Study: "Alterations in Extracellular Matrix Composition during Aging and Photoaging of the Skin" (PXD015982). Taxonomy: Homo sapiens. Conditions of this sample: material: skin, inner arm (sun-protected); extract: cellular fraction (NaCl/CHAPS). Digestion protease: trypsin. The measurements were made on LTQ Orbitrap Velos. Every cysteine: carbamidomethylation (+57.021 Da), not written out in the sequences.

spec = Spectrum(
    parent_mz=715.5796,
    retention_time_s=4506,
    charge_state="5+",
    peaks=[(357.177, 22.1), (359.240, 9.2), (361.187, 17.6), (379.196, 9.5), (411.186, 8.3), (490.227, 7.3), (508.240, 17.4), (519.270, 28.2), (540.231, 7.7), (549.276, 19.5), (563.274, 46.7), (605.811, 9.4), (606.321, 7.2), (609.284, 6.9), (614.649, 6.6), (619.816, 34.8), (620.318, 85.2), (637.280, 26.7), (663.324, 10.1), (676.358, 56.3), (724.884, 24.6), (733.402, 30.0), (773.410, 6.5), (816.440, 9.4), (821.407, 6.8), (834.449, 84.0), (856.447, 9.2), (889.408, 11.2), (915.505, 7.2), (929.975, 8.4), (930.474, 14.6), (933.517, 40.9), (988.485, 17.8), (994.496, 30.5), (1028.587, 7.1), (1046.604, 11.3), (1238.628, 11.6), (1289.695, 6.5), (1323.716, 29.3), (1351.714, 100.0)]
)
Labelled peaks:
359.240	y3 +LAR
519.270	y4 +C
620.318	y5 +T
733.402	y6 +L
834.449	y7 +T
933.517	y8 +V
1046.604	y9 +L
1289.695	y11 +NE
663.324	b6
889.408	b8 +PE
988.485	b9 +V
563.274	b10 2+ +H
1238.628	b11 +L
619.816	b11 2+
1351.714	b12 +L
676.358	b12 2+
724.884	b13 2+ +P
773.410	b14 2+ +P
929.975	b17 2+ +PSE
994.496	b18 2+ +E
816.440	y7-H2O
915.505	y8-H2O
1028.587	y9-H2O
856.447	b16-H2O 2+
1323.716	a12
357.177	int(LNE)
379.196	int(PPPS)
411.186	int(PPSE)
508.240	int(PPPSE)
540.231	int(PPSEE)
637.280	int(PPPSEE)
930.474	b17 2+ M+1
Call: SGNTFRPEVHLLPPPSEELALNELVTLTCLAR - confident, 99%
Mods: only the fixed ones
Formula: C158H257N43O49S
Calculated mass: 3572.8661 Da
Cleavages seen: 18 of 31
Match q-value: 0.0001
Precursor neutral mass: 3572.862 Da